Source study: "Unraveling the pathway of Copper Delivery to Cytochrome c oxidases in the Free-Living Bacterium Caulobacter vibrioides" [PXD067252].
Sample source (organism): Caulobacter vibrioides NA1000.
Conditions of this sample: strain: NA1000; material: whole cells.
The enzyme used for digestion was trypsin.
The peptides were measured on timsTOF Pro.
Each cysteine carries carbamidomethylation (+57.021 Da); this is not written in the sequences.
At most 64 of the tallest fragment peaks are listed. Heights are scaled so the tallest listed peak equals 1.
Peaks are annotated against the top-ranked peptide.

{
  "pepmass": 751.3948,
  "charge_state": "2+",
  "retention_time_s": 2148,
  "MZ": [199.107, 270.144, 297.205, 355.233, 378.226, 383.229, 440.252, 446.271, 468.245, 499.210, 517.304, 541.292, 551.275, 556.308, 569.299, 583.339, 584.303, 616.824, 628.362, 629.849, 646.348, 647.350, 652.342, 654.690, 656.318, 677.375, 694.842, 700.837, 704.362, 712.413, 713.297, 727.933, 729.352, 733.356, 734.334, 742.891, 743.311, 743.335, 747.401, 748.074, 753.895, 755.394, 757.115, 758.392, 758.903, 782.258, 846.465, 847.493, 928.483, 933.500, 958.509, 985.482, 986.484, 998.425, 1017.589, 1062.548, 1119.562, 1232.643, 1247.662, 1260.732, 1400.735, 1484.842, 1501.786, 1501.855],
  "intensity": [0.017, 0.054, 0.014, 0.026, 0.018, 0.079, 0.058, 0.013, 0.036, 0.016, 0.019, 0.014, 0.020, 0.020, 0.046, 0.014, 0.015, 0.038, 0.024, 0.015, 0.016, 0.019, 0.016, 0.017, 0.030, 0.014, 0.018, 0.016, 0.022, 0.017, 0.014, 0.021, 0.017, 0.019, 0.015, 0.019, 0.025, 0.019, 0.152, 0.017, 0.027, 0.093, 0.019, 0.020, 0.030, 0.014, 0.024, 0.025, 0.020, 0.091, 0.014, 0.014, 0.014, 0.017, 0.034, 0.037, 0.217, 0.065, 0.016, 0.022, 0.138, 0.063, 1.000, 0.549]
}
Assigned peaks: 446.271 y4 | 517.304 y5 | 646.348 y6 | 747.401 y7 | 846.465 y8 | 933.500 y9 | 1062.548 y10 | 1119.562 y11 | 1232.643 y12 | 616.824 y12++ | 652.342 y13++ | 1400.735 y14 | 199.107 b2 | 270.144 b3 | 383.229 b4 | 440.252 b5 | 569.299 b6 | 656.318 b7 | 755.394 b8 | 985.482 b10 | 551.275 b6-H2O | 355.233 a4 | 742.891 precursor-NH3++ | 1501.786 precursor | 468.245 internal PALGE | 986.484 b10 isotope
Likeliest peptide: TPALGESVTEATVAR
Confidence: firm
Mods: none; Elemental formula: C63H108N18O24; Precursor error: -2.2 ppm; Cleavages seen: 11 of 14; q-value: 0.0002; Source protein: Dihydrolipoyllysine-residue succinyltransferase component of 2-oxoglutarate dehydrogenase complex (sucB, A0A0H3C529); Peptide ends: one end was not made by the enzyme